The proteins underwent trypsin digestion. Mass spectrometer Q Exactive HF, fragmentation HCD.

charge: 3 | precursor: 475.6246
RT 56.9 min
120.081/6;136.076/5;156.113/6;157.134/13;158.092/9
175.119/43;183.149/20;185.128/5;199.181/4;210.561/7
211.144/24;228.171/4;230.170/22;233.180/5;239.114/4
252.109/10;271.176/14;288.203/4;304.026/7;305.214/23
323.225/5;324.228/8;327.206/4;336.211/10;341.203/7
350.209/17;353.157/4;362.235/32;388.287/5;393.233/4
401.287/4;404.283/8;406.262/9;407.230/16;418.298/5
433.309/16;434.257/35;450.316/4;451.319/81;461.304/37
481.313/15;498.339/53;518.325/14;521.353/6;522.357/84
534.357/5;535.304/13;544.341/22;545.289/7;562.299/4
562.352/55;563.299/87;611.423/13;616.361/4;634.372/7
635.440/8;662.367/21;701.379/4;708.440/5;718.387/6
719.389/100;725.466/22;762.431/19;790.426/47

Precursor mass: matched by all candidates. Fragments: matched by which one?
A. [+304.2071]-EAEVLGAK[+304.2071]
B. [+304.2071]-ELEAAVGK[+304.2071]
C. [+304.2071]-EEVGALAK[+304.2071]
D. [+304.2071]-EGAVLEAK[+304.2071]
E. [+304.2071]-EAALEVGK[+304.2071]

C

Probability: 0.99
Assigned peaks:
int. AL-CO	157.134
int. AL	185.128
intact tag	305.214
a1	406.262
y1-H2O	433.309
b1	434.257
y1	451.319
y2	522.357
a2	535.304
b2-H2O	545.289
b2	563.299
a3	634.372
y3	635.440
b3	662.367
b4-H2O	701.379
b4	719.389
a5	762.431
b5	790.426